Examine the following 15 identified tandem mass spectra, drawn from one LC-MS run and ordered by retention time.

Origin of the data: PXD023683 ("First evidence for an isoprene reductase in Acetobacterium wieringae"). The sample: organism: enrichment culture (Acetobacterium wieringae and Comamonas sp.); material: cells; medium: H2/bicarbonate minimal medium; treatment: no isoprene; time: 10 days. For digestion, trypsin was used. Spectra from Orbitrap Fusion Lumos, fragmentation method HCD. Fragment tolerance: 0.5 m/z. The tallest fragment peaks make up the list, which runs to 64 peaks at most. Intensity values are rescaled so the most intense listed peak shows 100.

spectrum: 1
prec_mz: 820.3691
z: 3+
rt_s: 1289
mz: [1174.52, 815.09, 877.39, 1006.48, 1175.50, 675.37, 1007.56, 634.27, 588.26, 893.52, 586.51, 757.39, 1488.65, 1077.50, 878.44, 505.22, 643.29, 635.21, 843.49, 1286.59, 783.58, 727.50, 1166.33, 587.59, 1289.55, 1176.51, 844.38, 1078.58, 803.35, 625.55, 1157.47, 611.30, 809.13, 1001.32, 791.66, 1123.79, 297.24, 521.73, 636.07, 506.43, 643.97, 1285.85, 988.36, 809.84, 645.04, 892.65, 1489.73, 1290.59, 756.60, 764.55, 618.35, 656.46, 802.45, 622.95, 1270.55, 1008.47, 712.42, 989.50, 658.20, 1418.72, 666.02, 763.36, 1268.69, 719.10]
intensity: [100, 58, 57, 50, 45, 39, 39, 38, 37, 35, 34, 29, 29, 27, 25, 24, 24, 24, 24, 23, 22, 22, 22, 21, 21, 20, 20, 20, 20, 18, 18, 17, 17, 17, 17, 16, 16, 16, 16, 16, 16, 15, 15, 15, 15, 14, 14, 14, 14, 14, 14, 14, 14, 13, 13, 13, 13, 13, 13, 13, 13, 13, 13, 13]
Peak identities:
505.22  y5
634.27  y6
643.29  b12^2+
727.50  b14^2+
763.36  y7
877.39  y8
878.44  y8 M+1
1006.48  y9 or b19^2+
1077.50  y10
1166.33  y22^2+
1174.52  y11
1175.50  y11 M+1
Candidates, best first:
#1 KSDQNEPAKAESPAENEEGGSER | 0.90
Mods: none
Chemical formula: C97H155N31O44
Precursor error: +0.4 ppm
Matched intensity: 30%
Bonds covered: 8 of 22

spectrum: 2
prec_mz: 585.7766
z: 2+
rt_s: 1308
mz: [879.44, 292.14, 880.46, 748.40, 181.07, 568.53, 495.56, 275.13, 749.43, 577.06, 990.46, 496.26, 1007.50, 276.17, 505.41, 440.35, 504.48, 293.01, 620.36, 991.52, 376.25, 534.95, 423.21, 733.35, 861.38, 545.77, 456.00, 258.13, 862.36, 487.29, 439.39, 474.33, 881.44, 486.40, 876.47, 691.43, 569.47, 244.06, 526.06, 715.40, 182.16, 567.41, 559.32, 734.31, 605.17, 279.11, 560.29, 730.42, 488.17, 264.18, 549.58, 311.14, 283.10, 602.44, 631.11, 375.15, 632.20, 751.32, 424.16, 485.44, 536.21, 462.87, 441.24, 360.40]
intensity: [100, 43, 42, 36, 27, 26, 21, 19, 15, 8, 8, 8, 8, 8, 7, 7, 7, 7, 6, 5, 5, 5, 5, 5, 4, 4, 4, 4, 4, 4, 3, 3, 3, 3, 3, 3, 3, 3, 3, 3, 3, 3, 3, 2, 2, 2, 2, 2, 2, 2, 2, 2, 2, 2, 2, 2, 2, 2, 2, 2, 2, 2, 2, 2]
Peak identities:
264.18  a2
275.13  b2-17 or y2
292.14  b2
376.25  y3
423.21  b3
487.29  y4-18
495.56  y9-18^2+
505.41  y4
620.36  y5
691.43  y6
730.42  y7-18
748.40  y7
749.43  y7 M+1
861.38  y8-18
879.44  y8
880.46  y8 M+1
990.46  y9-17
991.52  y9-17 M+1
Candidates, best first:
#1 YQMGADETKK | 0.99
Mods: none
Chemical formula: C49H79N13O18S
Precursor error: -0.0 ppm
Matched intensity: 61%
Bonds covered: 6 of 9

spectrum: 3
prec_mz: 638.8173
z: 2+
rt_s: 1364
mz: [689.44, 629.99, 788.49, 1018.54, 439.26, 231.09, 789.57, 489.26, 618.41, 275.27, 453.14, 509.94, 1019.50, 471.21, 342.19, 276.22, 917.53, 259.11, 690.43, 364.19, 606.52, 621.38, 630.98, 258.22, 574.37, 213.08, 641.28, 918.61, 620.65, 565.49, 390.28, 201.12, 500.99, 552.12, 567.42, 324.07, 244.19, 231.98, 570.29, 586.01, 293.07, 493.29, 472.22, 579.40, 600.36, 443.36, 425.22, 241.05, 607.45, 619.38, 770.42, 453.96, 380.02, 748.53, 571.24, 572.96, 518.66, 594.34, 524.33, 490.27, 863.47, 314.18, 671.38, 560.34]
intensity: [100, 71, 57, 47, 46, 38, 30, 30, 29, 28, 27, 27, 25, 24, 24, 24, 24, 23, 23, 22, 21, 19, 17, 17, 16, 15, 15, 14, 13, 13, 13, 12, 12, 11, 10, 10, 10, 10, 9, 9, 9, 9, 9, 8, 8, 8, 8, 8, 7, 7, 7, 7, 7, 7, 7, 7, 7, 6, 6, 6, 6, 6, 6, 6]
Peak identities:
231.09  a2
241.05  b2-18
258.22  y2-17
259.11  b2
275.27  y2
342.19  b3-18
390.28  y3
471.21  b4-18
472.22  b4-18 M+1
489.26  b4 or y4
509.94  y9^2+
560.34  a5
570.29  b5-18
574.37  y10^2+
600.36  y5-18
618.41  y5
619.38  y5 M+1
629.99  precursor-18^2+
641.28  b6-18
671.38  y6-18
689.44  y6
690.43  y6 M+1
788.49  y7
789.57  y7 M+1
917.53  y8
918.61  y8 M+1
1018.54  y9
1019.50  y9 M+1
Candidates, best first:
#1 EETEVAEVDKK | 0.99
Mods: none
Chemical formula: C53H89N13O23
Precursor error: +0.5 ppm
Matched intensity: 63%
Bonds covered: 8 of 10

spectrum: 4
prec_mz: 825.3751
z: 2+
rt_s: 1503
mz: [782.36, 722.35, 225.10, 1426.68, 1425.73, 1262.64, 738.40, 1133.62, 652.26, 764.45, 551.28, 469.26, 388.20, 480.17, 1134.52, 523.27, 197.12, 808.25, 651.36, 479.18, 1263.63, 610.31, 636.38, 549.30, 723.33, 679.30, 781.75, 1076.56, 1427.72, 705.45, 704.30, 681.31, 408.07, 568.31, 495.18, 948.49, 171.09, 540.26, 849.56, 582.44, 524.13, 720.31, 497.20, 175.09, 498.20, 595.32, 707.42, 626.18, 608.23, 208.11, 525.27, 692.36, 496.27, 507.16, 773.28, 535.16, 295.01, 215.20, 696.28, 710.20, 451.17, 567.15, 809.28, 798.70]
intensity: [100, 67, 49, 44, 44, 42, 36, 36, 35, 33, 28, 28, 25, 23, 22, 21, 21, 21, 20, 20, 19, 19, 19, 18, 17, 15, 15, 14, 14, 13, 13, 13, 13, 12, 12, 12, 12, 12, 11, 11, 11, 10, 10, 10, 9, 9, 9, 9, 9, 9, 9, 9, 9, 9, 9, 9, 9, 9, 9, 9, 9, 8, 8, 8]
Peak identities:
175.09  y1
197.12  a2
225.10  b2
388.20  b3
720.31  y6
738.40  b14^2+
782.36  y14^2+
849.56  y7
948.49  y8
1076.56  y10
1133.62  y11
1134.52  y11 M+1
1262.64  y12
1263.63  y12 M+1
1425.73  y13
1426.68  y13 M+1
Candidates, best first:
#1 SHYEGGAVETSDEIR | 0.99
Mods: none
Chemical formula: C68H104N20O28
Precursor error: +1.7 ppm
Matched intensity: 41%
Bonds covered: 9 of 14

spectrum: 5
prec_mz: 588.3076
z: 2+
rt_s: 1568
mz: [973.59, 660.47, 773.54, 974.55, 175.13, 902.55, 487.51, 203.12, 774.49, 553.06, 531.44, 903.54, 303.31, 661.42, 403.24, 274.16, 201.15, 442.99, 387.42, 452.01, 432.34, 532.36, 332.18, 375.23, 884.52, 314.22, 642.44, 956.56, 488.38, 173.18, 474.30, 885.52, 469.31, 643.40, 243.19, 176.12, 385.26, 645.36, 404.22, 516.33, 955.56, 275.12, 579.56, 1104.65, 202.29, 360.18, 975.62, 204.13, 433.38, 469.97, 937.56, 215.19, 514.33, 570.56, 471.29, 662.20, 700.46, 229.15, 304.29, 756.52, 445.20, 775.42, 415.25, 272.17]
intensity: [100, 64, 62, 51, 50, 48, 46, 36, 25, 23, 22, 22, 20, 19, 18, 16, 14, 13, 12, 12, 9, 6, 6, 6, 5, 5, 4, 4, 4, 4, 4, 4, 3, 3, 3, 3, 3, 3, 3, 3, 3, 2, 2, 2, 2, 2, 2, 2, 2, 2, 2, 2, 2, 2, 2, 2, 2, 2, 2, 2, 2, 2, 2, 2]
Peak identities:
175.13  a2 or y1
203.12  b2
274.16  b3
303.31  y2
375.23  a4
385.26  b4-18
387.42  y6^2+
403.24  b4
404.22  b4 M+1
415.25  y3-17
432.34  y3
433.38  y3 M+1
442.99  y7-18^2+
452.01  y7^2+
487.51  y8^2+
514.33  y4-17
516.33  b5
531.44  y4
532.36  y4 M+1
553.06  y9^2+
579.56  precursor-18^2+
642.44  y5-18
645.36  b6
660.47  y5
661.42  y5 M+1
756.52  y6-17
773.54  y6
774.49  y6 M+1
884.52  y7-18
902.55  y7
903.54  y7 M+1
955.56  y8-18
956.56  y8-17
973.59  y8
974.55  y8 M+1
1104.65  y9
Candidates, best first:
#1 AMAEIEVEKR | 0.99
Mods: none
Chemical formula: C49H86N14O17S
Precursor error: -0.8 ppm
Matched intensity: 89%
Bonds covered: 8 of 9

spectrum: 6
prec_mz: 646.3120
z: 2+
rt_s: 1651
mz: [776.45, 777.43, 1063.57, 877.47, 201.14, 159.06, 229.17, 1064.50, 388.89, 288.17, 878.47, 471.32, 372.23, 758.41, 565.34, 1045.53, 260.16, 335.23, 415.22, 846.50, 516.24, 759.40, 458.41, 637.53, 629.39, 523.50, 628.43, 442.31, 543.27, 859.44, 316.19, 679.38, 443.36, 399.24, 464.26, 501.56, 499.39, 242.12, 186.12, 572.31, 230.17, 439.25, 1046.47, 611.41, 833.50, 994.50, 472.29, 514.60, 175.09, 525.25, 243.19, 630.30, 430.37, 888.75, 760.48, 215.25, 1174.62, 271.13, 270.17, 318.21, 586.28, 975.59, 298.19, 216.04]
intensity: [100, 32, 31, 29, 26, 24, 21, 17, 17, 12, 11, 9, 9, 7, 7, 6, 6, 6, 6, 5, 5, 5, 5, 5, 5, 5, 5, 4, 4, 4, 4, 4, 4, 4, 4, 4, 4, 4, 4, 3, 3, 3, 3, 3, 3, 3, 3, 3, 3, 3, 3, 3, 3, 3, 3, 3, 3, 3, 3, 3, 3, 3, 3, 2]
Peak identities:
159.06  immonium W
201.14  a2
229.17  b2
318.21  y3-17
335.23  y3
388.89  y7^2+
415.22  b3
439.25  y8^2+
464.26  y4
516.24  b4
565.34  y5
679.38  y6
758.41  y7-18
776.45  y7
777.43  y7 M+1
859.44  y8-18
877.47  y8
878.47  y8 M+1
1045.53  y9-18
1063.57  y9
1064.50  y9 M+1
1174.62  y10-18
Candidates, best first:
#1 VEWTPNTETSK | 0.99
Mods: none
Chemical formula: C56H86N14O21
Precursor error: +0.2 ppm
Matched intensity: 68%
Bonds covered: 7 of 10

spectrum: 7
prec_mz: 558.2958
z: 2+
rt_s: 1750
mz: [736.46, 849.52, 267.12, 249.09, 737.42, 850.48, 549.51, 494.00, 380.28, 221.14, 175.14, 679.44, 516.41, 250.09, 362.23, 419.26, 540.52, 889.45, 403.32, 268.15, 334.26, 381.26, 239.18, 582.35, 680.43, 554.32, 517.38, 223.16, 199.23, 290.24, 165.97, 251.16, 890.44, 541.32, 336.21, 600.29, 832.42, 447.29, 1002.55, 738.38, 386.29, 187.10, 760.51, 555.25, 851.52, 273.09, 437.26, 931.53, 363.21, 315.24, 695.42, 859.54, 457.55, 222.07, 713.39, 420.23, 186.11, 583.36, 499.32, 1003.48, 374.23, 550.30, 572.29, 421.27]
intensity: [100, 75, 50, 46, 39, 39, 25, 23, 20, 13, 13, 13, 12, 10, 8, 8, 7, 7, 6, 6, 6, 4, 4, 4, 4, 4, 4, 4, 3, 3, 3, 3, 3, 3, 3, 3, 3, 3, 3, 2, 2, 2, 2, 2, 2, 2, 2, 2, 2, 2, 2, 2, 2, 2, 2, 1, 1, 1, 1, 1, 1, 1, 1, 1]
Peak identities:
175.14  y1
239.18  a2
249.09  b2-18
267.12  b2
273.09  y2-17
290.24  y2
362.23  b3-18
380.28  b3
381.26  b3 M+1
386.29  y3-17
403.32  y3
419.26  b4-18
420.23  b4-18 M+1
437.26  b4
494.00  y8^2+
516.41  y4
517.38  y4 M+1
549.51  precursor-18^2+
582.35  b5-18
583.36  b5-18 M+1
600.29  b5
679.44  y5
680.43  y5 M+1
695.42  b6-18
713.39  b6
736.46  y6
737.42  y6 M+1
832.42  y7-17
849.52  y7
850.48  y7 M+1
Candidates, best first:
#1 EHIGYIIDR | 0.99
Mods: none
Chemical formula: C50H78N14O15
Precursor error: -0.1 ppm
Matched intensity: 82%
Bonds covered: 8 of 8

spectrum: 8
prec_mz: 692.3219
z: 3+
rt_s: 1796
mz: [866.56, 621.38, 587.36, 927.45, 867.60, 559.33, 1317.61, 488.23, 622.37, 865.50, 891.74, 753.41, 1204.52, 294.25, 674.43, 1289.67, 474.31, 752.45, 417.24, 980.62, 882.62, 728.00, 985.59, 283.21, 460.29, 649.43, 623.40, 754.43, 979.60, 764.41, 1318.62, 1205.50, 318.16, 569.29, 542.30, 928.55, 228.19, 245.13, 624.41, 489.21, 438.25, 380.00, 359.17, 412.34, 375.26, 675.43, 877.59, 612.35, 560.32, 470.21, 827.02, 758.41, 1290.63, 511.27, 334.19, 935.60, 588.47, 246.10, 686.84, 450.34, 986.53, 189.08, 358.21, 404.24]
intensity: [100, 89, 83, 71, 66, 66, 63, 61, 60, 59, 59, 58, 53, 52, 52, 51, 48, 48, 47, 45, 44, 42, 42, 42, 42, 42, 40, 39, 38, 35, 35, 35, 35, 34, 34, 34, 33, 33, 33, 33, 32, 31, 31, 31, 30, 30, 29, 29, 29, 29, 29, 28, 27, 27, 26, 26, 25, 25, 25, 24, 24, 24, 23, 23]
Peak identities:
294.25  y2
438.25  y11^3+
621.38  y5
649.43  y16^3+
728.00  b12^2+
758.41  y6
764.41  b6
827.02  b14^2+
891.74  b15^2+
927.45  b7
985.59  y9
986.53  y9 M+1
1204.52  b10
1205.50  b10 M+1
1317.61  b11
1318.62  b11 M+1
Candidates, best first:
#1 EERYEGYYGGIHPTEFK | 0.99
Mods: none
Chemical formula: C95H131N23O30
Precursor error: +0.3 ppm
Matched intensity: 28%
Bonds covered: 9 of 16

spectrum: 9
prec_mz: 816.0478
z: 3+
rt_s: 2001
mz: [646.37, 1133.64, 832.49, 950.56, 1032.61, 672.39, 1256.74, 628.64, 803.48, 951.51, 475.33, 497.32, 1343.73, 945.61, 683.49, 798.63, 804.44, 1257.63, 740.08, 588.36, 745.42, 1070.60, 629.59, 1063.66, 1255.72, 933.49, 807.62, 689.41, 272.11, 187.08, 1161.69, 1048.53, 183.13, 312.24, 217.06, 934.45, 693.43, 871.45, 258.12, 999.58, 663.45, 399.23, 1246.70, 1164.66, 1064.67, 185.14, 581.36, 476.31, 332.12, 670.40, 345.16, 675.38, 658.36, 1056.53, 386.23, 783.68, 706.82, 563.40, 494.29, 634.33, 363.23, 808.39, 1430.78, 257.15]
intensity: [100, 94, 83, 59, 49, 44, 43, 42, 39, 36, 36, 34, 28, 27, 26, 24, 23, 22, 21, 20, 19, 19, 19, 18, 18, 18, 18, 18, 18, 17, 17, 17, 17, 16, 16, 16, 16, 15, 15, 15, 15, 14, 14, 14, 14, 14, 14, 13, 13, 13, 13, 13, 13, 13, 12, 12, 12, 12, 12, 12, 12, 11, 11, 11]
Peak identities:
217.06  b2
257.15  y2-18
332.12  b3
386.23  y3-18
475.33  y4
476.31  y4 M+1
588.36  y5
672.39  y6-17
683.49  b12-18^2+
689.41  y6
740.08  b13-18^2+
803.48  y7
804.44  y7 M+1
933.49  y8-17
950.56  y8
951.51  y8 M+1
1063.66  y9
1064.67  y9 M+1
1164.66  y10
Candidates, best first:
#1 TDDETM[Oxidation]KTTNETIFNTIAEQK | 0.90
Mods: oxidation on M6
Chemical formula: C101H164N26O42S
Precursor error: -0.1 ppm
Matched intensity: 30%
Bonds covered: 9 of 20

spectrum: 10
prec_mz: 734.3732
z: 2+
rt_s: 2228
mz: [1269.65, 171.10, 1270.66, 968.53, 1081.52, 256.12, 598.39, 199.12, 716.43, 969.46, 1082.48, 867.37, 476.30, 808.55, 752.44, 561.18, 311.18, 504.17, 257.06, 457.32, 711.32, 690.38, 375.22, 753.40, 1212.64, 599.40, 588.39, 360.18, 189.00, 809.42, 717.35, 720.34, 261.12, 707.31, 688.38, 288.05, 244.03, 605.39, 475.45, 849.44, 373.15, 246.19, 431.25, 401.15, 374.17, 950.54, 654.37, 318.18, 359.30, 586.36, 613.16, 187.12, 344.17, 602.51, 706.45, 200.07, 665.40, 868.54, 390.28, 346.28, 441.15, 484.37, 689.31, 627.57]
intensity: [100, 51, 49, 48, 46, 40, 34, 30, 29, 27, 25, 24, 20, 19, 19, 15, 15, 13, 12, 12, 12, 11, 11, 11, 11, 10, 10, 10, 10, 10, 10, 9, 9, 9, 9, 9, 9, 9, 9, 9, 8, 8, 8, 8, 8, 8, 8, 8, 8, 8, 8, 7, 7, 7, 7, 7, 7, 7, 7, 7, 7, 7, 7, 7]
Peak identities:
171.10  a2
199.12  b2
246.19  y2
256.12  b3
359.30  a4
375.22  y3
476.30  y4
588.39  y5-17
605.39  y5
688.38  a7
716.43  b7
717.35  b7 M+1
752.44  y6
753.40  y6 M+1
849.44  y7-18
867.37  y7
868.54  y7 M+1
950.54  y8-18
968.53  y8
969.46  y8 M+1
1081.52  y9
1082.48  y9 M+1
1212.64  y10
1269.65  y11
1270.66  y11 M+1
Candidates, best first:
#1 VVGMLTDFETEVK | 0.99
Mods: none
Chemical formula: C65H106N14O22S
Precursor error: -0.6 ppm
Matched intensity: 62%
Bonds covered: 10 of 12

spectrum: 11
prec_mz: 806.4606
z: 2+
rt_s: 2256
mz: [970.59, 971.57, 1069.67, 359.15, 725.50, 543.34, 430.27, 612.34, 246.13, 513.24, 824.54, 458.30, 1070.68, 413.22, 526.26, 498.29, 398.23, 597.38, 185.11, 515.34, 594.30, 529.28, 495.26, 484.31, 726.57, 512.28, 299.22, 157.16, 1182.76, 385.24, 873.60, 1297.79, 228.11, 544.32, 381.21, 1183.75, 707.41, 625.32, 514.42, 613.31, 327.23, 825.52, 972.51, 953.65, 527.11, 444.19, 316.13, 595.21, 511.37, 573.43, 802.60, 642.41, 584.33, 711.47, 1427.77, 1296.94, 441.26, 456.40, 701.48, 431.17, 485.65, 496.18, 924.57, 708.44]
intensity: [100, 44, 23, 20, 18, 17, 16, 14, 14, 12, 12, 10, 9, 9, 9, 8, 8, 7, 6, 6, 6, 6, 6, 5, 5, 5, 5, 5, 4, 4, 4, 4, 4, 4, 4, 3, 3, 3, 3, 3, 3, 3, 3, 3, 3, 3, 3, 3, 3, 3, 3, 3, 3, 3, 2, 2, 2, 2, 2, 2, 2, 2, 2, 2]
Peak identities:
157.16  a2
185.11  b2
228.11  y2-18
246.13  y2
316.13  b3
359.15  y3
413.22  b4-17
430.27  b4
431.17  b4 M+1
441.26  y4-17
458.30  y4
515.34  a5
526.26  b5-17
527.11  b5-17 M+1
543.34  b5
544.32  b5 M+1
573.43  y5
625.32  b6-17
642.41  b6
701.48  y6
711.47  a7
802.60  y7
873.60  y8
970.59  y9
971.57  y9 M+1
1069.67  y10
1070.68  y10 M+1
1182.76  y11
1183.75  y11 M+1
1427.77  y13
Candidates, best first:
#1 AIMNLVPATQDVIVK | 0.99
Mods: none
Chemical formula: C72H126N18O21S
Precursor error: +0.1 ppm
Matched intensity: 66%
Bonds covered: 12 of 14

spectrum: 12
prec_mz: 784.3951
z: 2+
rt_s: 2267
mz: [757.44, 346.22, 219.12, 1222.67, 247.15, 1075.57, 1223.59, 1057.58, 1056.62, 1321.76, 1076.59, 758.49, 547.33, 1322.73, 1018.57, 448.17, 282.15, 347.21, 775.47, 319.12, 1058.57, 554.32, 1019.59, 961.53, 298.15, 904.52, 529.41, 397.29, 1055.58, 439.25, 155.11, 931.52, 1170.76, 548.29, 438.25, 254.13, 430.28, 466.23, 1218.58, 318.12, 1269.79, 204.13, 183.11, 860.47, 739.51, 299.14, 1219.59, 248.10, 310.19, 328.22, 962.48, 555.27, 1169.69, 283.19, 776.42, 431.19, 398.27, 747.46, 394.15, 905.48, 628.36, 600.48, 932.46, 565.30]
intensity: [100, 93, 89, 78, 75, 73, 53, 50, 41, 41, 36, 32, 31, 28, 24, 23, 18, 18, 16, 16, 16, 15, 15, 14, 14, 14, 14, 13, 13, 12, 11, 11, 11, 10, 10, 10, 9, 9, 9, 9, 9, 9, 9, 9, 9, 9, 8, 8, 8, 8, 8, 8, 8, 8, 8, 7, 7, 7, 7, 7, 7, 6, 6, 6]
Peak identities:
204.13  y2
219.12  a2
247.15  b2
318.12  a3
319.12  y3
328.22  b3-18
346.22  b3
430.28  y4-18
448.17  y4
529.41  y11-18^2+ or y5-18
547.33  y5
548.29  y5 M+1
739.51  y7-18
757.44  y7
758.49  y7 M+1
775.47  precursor-18^2+
904.52  y8
905.48  y8 M+1
961.53  y9
962.48  y9 M+1
1018.57  y10
1019.59  y10 M+1
1075.57  y11
1076.59  y11 M+1
1222.67  y12
1223.59  y12 M+1
1321.76  y13
1322.73  y13 M+1
Candidates, best first:
#1 M[Oxidation]VVFGGGFPIVEDGK | 0.99
Mods: oxidation on M1
Chemical formula: C72H110N16O21S
Precursor error: +0.3 ppm
Matched intensity: 69%
Bonds covered: 11 of 14

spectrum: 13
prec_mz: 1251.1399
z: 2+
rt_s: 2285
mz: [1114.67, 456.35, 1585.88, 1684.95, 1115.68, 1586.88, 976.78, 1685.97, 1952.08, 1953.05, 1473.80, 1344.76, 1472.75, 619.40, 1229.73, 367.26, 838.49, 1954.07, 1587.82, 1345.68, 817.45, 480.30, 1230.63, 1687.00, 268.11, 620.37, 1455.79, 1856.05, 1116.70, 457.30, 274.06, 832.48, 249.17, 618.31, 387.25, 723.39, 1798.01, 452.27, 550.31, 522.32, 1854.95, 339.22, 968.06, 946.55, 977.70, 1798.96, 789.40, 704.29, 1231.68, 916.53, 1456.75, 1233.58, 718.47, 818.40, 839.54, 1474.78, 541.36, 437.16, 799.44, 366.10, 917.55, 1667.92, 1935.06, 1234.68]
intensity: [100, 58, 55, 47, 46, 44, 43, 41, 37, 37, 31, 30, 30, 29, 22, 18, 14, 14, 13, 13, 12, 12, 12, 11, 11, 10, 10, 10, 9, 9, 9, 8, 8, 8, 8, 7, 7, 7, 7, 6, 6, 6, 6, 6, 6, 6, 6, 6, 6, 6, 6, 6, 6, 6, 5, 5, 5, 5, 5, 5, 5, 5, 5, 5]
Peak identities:
249.17  a2
456.35  y4
457.30  y4 M+1
522.32  a5
550.31  b5
619.40  y5
620.37  y5 M+1
704.29  b7
718.47  y6
789.40  a8
799.44  b8-18
817.45  b8
818.40  b8 M+1
832.48  y7
916.53  b9
946.55  y8
976.78  y18^2+
1114.67  y10
1115.68  y10 M+1
1229.73  y11
1230.63  y11 M+1
1344.76  y12
1345.68  y12 M+1
1455.79  y13-17
1472.75  y13
1473.80  y13 M+1
1585.88  y14
1586.88  y14 M+1
1667.92  y15-17
1684.95  y15
1685.97  y15 M+1
1798.01  y16
1798.96  y16 M+1
1935.06  y18-17
1952.08  y18
1953.05  y18 M+1
Candidates, best first:
#1 LYSDAPGIVLQDDPANNVYPLAR | 0.99
Mods: none
Chemical formula: C112H173N29O36
Precursor error: +2.2 ppm
Matched intensity: 78%
Bonds covered: 13 of 22

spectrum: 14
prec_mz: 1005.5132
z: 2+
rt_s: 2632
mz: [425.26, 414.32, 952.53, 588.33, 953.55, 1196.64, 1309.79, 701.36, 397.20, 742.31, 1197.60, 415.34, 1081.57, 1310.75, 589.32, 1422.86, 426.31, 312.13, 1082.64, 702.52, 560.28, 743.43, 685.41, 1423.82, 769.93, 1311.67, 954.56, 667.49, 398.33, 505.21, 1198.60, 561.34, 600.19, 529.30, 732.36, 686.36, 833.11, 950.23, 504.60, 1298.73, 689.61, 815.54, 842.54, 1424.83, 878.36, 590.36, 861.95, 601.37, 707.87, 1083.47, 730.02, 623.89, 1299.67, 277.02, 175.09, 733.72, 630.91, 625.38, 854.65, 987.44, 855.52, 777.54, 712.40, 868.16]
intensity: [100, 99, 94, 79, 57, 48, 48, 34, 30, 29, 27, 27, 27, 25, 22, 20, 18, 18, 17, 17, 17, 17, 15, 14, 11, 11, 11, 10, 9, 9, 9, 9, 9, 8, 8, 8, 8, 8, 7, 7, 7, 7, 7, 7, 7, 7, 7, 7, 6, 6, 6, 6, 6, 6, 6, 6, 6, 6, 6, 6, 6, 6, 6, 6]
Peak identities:
175.09  y1
312.13  b3
397.20  a4 or y4-17
414.32  y4
415.34  y4 M+1
425.26  b4
426.31  b4 M+1
529.30  y5
560.28  a5
588.33  b5
589.32  b5 M+1
667.49  y7-18
685.41  y7
686.36  y7 M+1
701.36  b6
702.52  b6 M+1
742.31  y8
743.43  y8 M+1
950.23  y18^2+
952.53  y10
953.55  y10 M+1
1081.57  y11
1082.64  y11 M+1
1196.64  y12
1197.60  y12 M+1
1309.79  y13
1310.75  y13 M+1
1422.86  y14
1423.82  y14 M+1
Candidates, best first:
#1 [Gln->pyro-Glu]-QAELYLLDEPIGGVDPAAR | 0.99
Mods: cyclisation to pyroglutamate on the N-terminus
Chemical formula: C90H140N22O30
Precursor error: +0.6 ppm
Matched intensity: 79%
Bonds covered: 13 of 18

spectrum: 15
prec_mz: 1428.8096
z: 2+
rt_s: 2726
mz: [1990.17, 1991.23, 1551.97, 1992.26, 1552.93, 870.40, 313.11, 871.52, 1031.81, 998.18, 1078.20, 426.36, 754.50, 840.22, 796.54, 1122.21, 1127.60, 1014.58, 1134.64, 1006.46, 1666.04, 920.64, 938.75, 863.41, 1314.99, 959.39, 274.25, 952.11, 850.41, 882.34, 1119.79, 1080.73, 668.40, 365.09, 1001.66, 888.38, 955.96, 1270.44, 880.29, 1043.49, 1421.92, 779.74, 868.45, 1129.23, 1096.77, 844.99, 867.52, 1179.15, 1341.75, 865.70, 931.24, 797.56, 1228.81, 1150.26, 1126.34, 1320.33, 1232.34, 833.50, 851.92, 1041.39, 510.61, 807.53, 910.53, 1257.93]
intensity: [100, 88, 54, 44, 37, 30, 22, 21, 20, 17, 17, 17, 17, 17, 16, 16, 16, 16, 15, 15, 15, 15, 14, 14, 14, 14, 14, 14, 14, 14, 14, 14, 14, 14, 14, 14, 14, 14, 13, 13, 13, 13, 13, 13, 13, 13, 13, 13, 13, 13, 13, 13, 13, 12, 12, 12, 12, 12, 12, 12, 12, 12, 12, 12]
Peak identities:
274.25  y2
313.11  b3
426.36  b4
668.40  b6
796.54  b8
850.41  b9-17
867.52  b9
870.40  y8
871.52  y8 M+1
1127.60  y11
1228.81  y12
1341.75  y13
1551.97  y15
1552.93  y15 M+1
1990.17  y19
1991.23  y19 M+1
Candidates, best first:
#1 AQLIIEGAAPVELPILTGTVGPDVIDVR | 0.90
Mods: none
Chemical formula: C129H218N32O40
Precursor error: +1.3 ppm
Matched intensity: 41%
Bonds covered: 11 of 27